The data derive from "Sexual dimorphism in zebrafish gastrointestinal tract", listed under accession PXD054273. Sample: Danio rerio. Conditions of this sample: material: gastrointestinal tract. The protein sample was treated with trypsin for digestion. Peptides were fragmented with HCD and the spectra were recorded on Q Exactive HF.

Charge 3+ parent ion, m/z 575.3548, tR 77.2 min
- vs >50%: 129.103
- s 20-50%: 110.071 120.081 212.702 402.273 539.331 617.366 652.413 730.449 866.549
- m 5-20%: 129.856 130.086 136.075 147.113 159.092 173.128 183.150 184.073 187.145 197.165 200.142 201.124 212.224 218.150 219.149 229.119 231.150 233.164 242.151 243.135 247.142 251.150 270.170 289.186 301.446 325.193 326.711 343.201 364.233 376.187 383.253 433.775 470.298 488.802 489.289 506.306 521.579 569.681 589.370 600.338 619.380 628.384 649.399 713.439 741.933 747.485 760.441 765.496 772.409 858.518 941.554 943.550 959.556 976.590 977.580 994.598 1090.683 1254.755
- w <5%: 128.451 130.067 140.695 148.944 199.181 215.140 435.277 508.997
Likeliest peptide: KIEVFLQTLLHLAAK [0.99]
Mods: none; Formula: C82H138N20O20; Monoisotopic mass: 1723.0396 Da; Mass error: +1.7 ppm; Species: Danio rerio; Measured neutral mass: 1723.043 Da; Order not fixed by the main ion series: K1-I2, E3-V4
Assigned peaks: 110.071 is imm H, 120.081 is imm F, 129.103 is y1-H2O, 130.086 is y1-NH3, 147.113 is y1, 187.145 is int. TL-CO, 201.124 is y2-NH3, 215.140 is int. TL, 218.150 is y2, 219.149 is int. VF-CO, 229.119 is int. EV, 242.151 is int. LQ, 243.135 is int. IE, 247.142 is int. VF, 251.150 is int. LH, 270.170 is y5^2, 289.186 is y3, 326.711 is y6^2, 364.233 is int. LLH, 376.187 is int. EVF, 383.253 is y7^2, 402.273 is y4, 433.775 is y8^2, 470.298 is b4, 488.802 is y9-H2O^2, 489.289 is y9-NH3^2, 539.331 is y5, 569.681 is precursor-NH3^3, 589.370 is a5, 600.338 is b5-NH3, 617.366 is b5, 652.413 is y6, 730.449 is b6, 741.933 is y13^2, 765.496 is y7, 858.518 is b7, 866.549 is y8, 941.554 is b8-H2O, 959.556 is b8, 976.590 is y9-H2O, 977.580 is y9-NH3, 994.598 is y9, 1254.755 is y11